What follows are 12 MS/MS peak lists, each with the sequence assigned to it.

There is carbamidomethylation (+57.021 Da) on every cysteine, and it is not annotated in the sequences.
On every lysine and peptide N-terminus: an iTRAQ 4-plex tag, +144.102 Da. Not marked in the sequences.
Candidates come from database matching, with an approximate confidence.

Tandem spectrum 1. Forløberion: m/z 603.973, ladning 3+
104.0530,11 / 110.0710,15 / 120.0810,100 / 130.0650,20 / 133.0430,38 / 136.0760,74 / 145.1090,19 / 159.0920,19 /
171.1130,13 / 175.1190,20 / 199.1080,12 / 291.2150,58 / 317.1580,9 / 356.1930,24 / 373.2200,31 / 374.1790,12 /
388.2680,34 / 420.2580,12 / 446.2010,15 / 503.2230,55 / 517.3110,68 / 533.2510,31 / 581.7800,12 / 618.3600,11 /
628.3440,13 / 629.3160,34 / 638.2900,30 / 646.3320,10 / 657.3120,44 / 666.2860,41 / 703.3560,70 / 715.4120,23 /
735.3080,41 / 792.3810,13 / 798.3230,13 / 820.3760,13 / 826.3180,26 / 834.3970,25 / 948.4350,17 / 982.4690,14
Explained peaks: 120.08: imm(F), 136.08: imm(Y), 517.31: y3, 291.22: y1, 657.31: b5, 629.32: a5, 715.41: y5, 145.11: tag ion, 159.09: imm(W), 948.44: b7, 171.11: internal PT-28, 820.38: b6, 792.38: a6, 420.26: y2, 199.11: internal PT, 374.18: b3, 618.36: y4, 317.16: b2
Sequence: GDGPWYQFPTPEK, 99%
Formula: C80[13C]6H120N18[15N]2O23 | Calculated mass: 1808.8977 Da | Order taken from the database: G1-D2, P4-W5

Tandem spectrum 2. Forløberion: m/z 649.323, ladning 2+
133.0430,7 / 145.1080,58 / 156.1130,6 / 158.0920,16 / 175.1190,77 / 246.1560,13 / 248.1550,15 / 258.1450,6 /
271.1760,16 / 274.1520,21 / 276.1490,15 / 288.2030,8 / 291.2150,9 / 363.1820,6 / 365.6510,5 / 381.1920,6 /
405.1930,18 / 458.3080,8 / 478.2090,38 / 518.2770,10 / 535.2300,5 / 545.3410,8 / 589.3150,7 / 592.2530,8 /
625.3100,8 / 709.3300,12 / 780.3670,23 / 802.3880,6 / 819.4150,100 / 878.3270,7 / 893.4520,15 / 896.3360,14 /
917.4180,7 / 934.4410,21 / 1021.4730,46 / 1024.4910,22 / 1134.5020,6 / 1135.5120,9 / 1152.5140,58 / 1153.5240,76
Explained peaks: 175.12: y1, 145.11: tag ion, 780.37: y7, 1024.49: y9, 274.15: b1, 405.19: b2, 271.18: y2-17, 158.09: y1-17, 893.45: y8, 246.16: a1, 709.33: y6, 518.28: b3, 288.20: y2, 133.04: imm(C(cam)), 589.32: b4
Sequence: EMLASCSSLR, 99%
Formula: C49[13C]3H92N15[15N]O18S2 | Calculated mass: 1296.6288 Da | Order taken from the database: S5-S8

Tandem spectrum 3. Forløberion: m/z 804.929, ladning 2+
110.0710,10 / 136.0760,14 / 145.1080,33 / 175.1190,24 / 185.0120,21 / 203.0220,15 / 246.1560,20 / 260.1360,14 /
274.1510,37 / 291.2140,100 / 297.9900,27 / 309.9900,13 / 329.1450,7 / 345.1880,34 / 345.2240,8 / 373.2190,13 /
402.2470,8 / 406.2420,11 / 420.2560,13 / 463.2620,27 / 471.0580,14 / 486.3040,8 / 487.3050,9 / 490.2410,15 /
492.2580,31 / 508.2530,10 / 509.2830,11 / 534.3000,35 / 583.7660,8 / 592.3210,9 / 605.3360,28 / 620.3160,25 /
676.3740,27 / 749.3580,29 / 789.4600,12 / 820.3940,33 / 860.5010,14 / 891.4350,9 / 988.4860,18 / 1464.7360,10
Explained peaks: 291.21: y1, 274.15: b1, 534.30: y4, 345.19: b2, 820.39: b6, 145.11: tag ion, 492.26: b3, 749.36: b5, 605.34: y5, 676.37: y6, 463.26: y3, 620.32: b4, 246.16: a1, 860.50: y8, 789.46: y7, 406.24: y2, 592.32: a4, 329.15: internal QEA
Sequence: EAFQEALAAAGDK, 99%
Formula: C65[13C]6H113N17[15N]2O23 | Calculated mass: 1607.8399 Da | Order taken from the database: none

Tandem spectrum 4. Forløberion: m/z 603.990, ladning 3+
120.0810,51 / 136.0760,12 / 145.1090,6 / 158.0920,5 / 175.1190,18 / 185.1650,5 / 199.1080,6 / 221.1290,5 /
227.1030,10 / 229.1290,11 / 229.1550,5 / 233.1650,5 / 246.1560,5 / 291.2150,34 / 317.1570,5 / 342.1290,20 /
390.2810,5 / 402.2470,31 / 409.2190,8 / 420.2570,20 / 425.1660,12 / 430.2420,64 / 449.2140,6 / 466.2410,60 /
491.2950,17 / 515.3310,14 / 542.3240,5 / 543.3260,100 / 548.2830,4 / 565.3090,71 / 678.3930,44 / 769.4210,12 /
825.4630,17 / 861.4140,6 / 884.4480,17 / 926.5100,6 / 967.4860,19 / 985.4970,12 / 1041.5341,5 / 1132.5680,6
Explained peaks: 543.33: b4, 565.31: y5, 430.24: b3, 466.24: y4, 120.08: imm(F), 678.39: y6, 402.25: a3, 342.13: internal PED, 967.49: b8-18, 175.12: y1, 825.46: y7, 884.45: b7, 515.33: a4, 136.08: imm(Y), 769.42: b6, 985.50: b8, 229.13: y2-17, 227.10: internal PE, 409.22: y3, 1132.57: b9, 199.11: internal PE-28, 926.51: y8, 449.21: y4-17, 145.11: tag ion, 158.09: y1-17, 246.16: y2, 1041.53: y9, 317.16: b2, 548.28: y5-17
Sequence: DGLLPEDTFIVGYAR, 99%
Formula: C80[13C]3H128N19[15N]O25 | Calculated mass: 1808.9430 Da | Order taken from the database: D1-G2, P5-E6

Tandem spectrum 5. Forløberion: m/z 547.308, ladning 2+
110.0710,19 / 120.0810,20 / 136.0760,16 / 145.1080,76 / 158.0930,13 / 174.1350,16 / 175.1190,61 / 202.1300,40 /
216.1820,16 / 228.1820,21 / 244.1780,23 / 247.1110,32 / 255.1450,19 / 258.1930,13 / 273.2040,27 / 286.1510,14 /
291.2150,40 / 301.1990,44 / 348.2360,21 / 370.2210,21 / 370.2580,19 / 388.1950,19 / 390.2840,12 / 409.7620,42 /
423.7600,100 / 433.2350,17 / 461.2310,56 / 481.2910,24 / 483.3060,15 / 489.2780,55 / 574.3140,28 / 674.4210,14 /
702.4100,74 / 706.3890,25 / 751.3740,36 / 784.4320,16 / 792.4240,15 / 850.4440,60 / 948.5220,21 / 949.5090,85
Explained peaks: 145.11: tag ion, 175.12: y1, 850.44: y7, 489.28: y4, 751.37: y6, 244.18: b1, 120.08: imm(F), 216.18: a1, 286.15: y2-17, 158.09: y1-17
Sequence: VVFDSVQR, 99%
Formula: C46[13C]3H80N13[15N]O14 | Calculated mass: 1092.6049 Da | Order taken from the database: F3-D4, S5-Q7

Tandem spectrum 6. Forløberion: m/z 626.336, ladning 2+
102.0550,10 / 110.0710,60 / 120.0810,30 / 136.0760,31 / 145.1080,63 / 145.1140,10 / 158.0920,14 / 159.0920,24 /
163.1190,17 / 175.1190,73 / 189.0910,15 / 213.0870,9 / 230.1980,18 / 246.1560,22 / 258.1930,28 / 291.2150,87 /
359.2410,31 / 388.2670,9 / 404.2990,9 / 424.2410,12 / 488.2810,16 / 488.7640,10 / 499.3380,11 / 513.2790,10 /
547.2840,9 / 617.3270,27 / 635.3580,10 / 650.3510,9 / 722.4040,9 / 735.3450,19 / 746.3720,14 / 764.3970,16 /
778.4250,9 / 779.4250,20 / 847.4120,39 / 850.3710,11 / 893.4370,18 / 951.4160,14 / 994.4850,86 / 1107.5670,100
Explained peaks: 994.49: y8, 175.12: y1, 145.11: tag ion, 847.41: y7, 359.24: y3, 120.08: imm(F), 258.19: b1, 617.33: y5, 246.16: y2, 893.44: b6, 230.20: a1, 488.28: y4, 764.40: b5, 158.09: y1-17, 746.37: y6, 102.06: imm(E), 635.36: b4
Sequence: LFTEEELAR, 99%
Formula: C53[13C]3H90N13[15N]O18 | Calculated mass: 1250.6629 Da | Order taken from the database: none

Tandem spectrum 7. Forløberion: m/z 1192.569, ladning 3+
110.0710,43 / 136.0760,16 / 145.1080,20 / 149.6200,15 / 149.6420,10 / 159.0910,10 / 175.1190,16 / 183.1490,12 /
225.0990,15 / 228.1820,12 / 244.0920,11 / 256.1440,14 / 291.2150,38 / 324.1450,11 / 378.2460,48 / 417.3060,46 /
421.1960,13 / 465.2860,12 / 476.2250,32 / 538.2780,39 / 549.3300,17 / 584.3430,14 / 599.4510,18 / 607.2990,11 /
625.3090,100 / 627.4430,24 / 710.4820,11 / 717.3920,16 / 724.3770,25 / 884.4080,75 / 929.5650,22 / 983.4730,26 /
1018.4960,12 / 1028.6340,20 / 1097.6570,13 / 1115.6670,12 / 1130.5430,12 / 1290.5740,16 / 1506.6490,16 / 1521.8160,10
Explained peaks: 625.31: y4, 884.41: y6, 378.25: y2, 417.31: b1, 110.07: imm(H), 538.28: y3, 291.22: y1, 983.47: y7, 724.38: y5, 627.44: b3, 929.57: b7, 145.11: tag ion, 1028.63: b8, 599.45: a3, 549.33: b9-18^2, 1290.57: y9, 136.08: imm(Y), 1506.65: y11, 225.10: internal HS, 421.20: internal PWH, 1097.66: b9-18, 465.29: b7^2, 1130.54: y8, 1115.67: b9, 710.48: b4-18, 607.30: y4-18, 324.15: internal WH, 244.09: internal QD, 1521.82: b12, 159.09: imm(W)
Sequence: KPITSGGVSYQDQPWHSECFVCVSCSK, 99%
Formula: C147[13C]9H239N40[15N]3O47S3 | Calculated mass: 3574.7009 Da | Order taken from the database: P2-I3, T4-G7, Y10-D12, Q13-H16, S17-E18

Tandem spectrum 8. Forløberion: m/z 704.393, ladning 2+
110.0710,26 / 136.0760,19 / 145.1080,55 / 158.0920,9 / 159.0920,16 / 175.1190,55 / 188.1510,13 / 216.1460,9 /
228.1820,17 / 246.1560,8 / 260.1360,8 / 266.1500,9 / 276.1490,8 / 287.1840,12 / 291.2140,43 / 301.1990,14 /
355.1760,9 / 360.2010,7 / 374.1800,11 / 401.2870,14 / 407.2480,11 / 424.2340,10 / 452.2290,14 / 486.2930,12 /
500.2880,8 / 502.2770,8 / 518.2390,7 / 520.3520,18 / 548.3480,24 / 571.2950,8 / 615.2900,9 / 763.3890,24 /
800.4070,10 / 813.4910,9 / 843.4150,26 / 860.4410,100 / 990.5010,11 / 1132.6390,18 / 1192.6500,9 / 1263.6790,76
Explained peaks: 860.44: y7, 175.12: y1, 145.11: tag ion, 843.42: y7-17, 763.39: y6, 548.35: b2, 136.08: imm(Y), 520.35: a2, 1132.64: y8, 159.09: imm(W), 452.23: internal PPAW, 407.25: b5^2, 266.15: internal PPA, 813.49: b5, 615.29: internal PPAWY, 355.18: internal PAW, 158.09: y1-17, 246.16: y2, 276.15: b1, 500.29: b6^2, 518.24: internal PAWY
Sequence: MKPPAWYAR, 99%
Formula: C61[13C]6H102N16[15N]2O13S | Calculated mass: 1406.7736 Da | Order taken from the database: P4-A5

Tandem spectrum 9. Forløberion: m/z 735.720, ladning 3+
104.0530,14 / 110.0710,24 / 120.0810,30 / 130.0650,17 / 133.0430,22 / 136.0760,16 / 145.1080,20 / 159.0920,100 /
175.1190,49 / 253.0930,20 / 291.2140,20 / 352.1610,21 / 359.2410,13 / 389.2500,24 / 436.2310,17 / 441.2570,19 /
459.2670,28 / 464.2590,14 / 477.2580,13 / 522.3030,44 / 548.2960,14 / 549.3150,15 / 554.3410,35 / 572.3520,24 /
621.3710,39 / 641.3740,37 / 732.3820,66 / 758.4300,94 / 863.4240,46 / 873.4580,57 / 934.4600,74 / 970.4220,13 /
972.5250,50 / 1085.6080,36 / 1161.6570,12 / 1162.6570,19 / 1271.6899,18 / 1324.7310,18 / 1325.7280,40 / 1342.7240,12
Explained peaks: 159.09: imm(W), 758.43: y6, 934.46: b7, 732.38: b5, 873.46: y7, 972.53: y8, 175.12: y1, 863.42: b6, 522.30: y4, 621.37: y5, 1085.61: y9, 554.34: b4-18, 459.27: b3, 572.35: b4, 110.07: imm(H), 133.04: imm(C(cam)), 352.16: internal VDH, 145.11: tag ion, 253.09: internal DH, 441.26: b3-18, 1271.69: y10, 136.08: imm(Y), 104.05: imm(M), 359.24: y3, 1342.72: y11
Sequence: LNSLCMAWLVDHVYAIR, 99%
Formula: C97[13C]3H157N26[15N]O25S2 | Calculated mass: 2204.1356 Da | Order taken from the database: L1-S3, A15-I16

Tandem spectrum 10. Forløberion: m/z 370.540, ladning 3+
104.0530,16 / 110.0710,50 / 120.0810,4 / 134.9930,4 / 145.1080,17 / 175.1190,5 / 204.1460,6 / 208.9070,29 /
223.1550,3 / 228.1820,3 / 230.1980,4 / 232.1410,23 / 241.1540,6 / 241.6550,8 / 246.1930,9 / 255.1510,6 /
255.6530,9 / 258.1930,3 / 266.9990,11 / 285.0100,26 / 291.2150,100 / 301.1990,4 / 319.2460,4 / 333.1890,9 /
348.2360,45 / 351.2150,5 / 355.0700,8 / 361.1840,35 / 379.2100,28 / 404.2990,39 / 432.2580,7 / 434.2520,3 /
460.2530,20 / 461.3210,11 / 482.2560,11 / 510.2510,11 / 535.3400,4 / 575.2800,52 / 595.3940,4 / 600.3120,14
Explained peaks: 291.22: y1, 575.28: b4, 404.30: y2, 361.18: b2, 232.14: b1, 460.25: b3, 145.11: tag ion, 104.05: imm(M), 333.19: a2, 432.26: a3, 204.15: a1, 535.34: y3
Sequence: SEVDMLK, 99%
Formula: C42[13C]6H84N10[15N]2O15S | Calculated mass: 1108.6042 Da | Order taken from the database: none

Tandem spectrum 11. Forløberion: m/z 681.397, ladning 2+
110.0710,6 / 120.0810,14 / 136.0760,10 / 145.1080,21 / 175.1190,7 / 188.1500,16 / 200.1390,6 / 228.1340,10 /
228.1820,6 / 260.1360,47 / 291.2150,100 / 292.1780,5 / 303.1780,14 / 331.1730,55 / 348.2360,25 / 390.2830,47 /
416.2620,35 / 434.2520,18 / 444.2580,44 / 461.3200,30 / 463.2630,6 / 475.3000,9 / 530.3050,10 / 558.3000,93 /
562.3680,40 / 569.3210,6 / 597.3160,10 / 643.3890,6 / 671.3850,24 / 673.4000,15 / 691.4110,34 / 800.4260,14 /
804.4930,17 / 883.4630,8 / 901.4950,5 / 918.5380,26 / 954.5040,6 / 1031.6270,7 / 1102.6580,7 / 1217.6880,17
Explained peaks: 291.22: y1, 558.30: b4, 331.17: b2, 390.28: y2, 260.14: b1, 444.26: b3, 562.37: y4, 416.26: a3, 691.41: y5, 461.32: y3, 918.54: y7, 671.39: b5, 145.11: tag ion, 804.49: y6, 673.40: y5-18, 303.18: a2, 800.43: b6, 228.13: internal LN, 530.31: a4, 883.46: b7-18, 1031.63: y8, 1102.66: y9, 200.14: internal LN-28, 954.50: b8-18, 643.39: a5
Sequence: DALNIETAVK, 99%
Formula: C54[13C]6H104N14[15N]2O19 | Calculated mass: 1360.7806 Da | Order taken from the database: none

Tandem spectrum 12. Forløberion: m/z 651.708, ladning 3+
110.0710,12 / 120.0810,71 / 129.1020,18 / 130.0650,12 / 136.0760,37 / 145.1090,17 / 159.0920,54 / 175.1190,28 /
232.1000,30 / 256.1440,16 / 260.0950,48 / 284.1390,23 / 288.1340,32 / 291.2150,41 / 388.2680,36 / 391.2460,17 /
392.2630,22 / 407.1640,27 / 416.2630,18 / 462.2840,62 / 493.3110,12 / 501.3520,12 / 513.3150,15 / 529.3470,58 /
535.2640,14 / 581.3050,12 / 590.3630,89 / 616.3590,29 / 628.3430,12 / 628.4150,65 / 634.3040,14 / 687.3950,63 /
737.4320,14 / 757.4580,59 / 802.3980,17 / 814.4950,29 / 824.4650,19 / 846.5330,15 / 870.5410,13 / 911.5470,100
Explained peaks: 911.55: y8, 120.08: imm(F), 628.42: y6, 687.40: b6, 462.28: b3, 529.35: y5, 159.09: imm(W), 814.50: y7, 616.36: b5, 175.12: y1, 284.14: internal PW, 391.25: b2, 145.11: tag ion, 256.14: internal PW-28
Sequence: FVAPGALGNAPWVALVAR, 99%
Formula: C90[13C]3H145N24[15N]O21 | Calculated mass: 1952.1118 Da | Order taken from the database: F1-V2, P4-G5, L7-A10, A14-A17

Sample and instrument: Sample origin: Mus musculus. Conditions of this sample: material: sperm; itraq mix: Cmtm4 knockout and wild type. The enzyme used for digestion was trypsin. The instrument was Q Exactive.